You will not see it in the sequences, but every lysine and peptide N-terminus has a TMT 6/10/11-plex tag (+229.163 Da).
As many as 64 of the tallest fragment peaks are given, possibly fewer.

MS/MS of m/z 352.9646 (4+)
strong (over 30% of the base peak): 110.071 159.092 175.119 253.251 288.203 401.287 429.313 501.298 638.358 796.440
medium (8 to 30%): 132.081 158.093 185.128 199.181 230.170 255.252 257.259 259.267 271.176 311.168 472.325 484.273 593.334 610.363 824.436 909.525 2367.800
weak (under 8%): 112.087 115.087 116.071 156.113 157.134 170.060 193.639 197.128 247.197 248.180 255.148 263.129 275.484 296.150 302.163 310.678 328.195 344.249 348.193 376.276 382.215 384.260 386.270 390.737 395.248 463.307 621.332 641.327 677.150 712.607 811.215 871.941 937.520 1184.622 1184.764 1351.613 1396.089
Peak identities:
ion	m/z
y1 +R	175.119
y2 +I	288.203
y3 +L	401.287
y4 +A	472.325
b1 +R	386.270
b1^2+	193.639
b2 +D	501.298
b3 +H	638.358
b4 +W	824.436
b4^3+	275.484
b5 +L	937.520
y1-NH3	158.093
y2-NH3	271.176
y3-NH3	384.260
b2-NH3	484.273
b3-NH3	621.332
b3-H2O^2+	310.678
b3-NH3^2+	311.168
a3	610.363
a4	796.440
a5	909.525
int(LA-CO)	157.134
int(LA)	185.128
H immonium	110.071
R-NH3 immonium	112.087
W immonium	159.092
cleaved tag	230.170
Matches:
#1 RDHWLALIR	99%
Modified residues: only the fixed ones
Molecular formula: C62[13C]4H106N19[15N]O14
Calculated mass: 1407.8302 Da
Precursor mass error: -0.6 ppm
Backbone bonds with an ion: 8 of 8
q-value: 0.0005
Protein match: Uncharacterized protein (KIW84_032929, A0A9D4XYV0)
Organism: Pisum sativum

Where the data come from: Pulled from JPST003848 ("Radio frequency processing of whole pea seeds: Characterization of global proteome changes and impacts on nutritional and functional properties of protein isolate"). The sample analysed here came from Lathyrus oleraceus subsp. oleraceus. The sample: material: seed protein isolate. The protease used was trypsin. Mass spectrometer used: Q Exactive.